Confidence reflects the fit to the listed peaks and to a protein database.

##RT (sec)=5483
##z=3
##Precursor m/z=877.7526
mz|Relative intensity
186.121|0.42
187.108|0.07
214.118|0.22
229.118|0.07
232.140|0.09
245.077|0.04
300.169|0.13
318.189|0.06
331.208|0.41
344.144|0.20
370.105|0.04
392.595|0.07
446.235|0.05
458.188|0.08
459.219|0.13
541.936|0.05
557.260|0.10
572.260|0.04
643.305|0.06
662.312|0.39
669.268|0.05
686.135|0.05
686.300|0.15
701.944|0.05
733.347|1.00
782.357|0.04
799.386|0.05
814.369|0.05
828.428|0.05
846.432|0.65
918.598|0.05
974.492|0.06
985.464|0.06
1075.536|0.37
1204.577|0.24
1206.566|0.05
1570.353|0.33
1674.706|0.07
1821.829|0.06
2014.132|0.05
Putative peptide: NVEDVELWLDDVETQIASEDVGR
Match confidence: almost certain, 99%
Chemical formula: C112H175N29O44 | Cleavages seen: 15 of 22 | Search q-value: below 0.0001 | Observed mass: 2630.236 Da | Order not shown by the fragments: N1-V2, E3-D4, L9-V12, S18-E19, G22-R23
Fragment matches: 232.140 y2; 331.208 y3; 446.235 y4; 662.312 y6; 733.347 y7; 846.432 y8; 974.492 y9; 1075.536 y10; 1204.577 y11; 214.118 b2; 458.188 b4; 557.260 b5; 686.300 b6; 799.386 b7; 985.464 b8; 828.428 y8-H2O; 669.268 b6-NH3; 782.357 b7-NH3; 186.121 a2; 229.118 int. VE; 245.077 int. ED; 300.169 int. LW; 344.144 int. VED

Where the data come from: Species: Schistosoma mansoni. Conditions of this sample: material: esophageal fragment; time: adult, 45 days after mouse infection. The digestion used trypsin.